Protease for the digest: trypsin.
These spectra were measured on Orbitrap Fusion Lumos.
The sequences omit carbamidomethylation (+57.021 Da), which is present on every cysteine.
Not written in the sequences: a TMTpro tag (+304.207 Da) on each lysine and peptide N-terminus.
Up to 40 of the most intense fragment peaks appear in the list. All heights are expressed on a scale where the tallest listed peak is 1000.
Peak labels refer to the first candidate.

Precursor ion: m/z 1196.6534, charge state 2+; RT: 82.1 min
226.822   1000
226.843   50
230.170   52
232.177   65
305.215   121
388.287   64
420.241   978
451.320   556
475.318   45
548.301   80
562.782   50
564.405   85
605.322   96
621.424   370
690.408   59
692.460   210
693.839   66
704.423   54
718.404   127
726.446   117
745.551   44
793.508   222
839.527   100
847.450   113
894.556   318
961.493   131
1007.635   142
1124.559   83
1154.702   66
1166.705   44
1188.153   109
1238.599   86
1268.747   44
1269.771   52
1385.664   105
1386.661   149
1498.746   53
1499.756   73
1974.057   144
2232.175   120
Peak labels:
| m/z | ion |
|---|---|
| 305.22 | whole tag |
| 420.24 | b1 |
| 451.32 | y1 |
| 548.30 | b3 |
| 564.41 | y2 |
| 605.32 | b4 |
| 621.42 | y3 |
| 690.41 | a5 |
| 692.46 | y4 |
| 718.40 | b5 |
| 793.51 | y5 |
| 847.45 | b6 |
| 894.56 | y6 |
| 961.49 | b7 |
| 1007.64 | y7 |
| 1124.56 | b8 |
| 1154.70 | y8 |
| 1188.15 | precursor-NH3²⁺ |
| 1238.60 | b9 |
| 1268.75 | y9 |
| 1385.66 | b10 |
| 1386.66 | b10 M+1 |
| 1498.75 | b11 |
| 1499.76 | b11 M+1 |
Rank 1: N(+0.98)GAGIENYNFITTAGLK (confidence 99%)
Chemical formula: C95[13C]14H172N22[15N]4O33
Calculated mass: 2391.2931 Da
Mass error: -0.4 ppm
Matched intensity: 68%
Bond coverage: 15 of 16
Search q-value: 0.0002
Order not shown by the fragments: G2-A3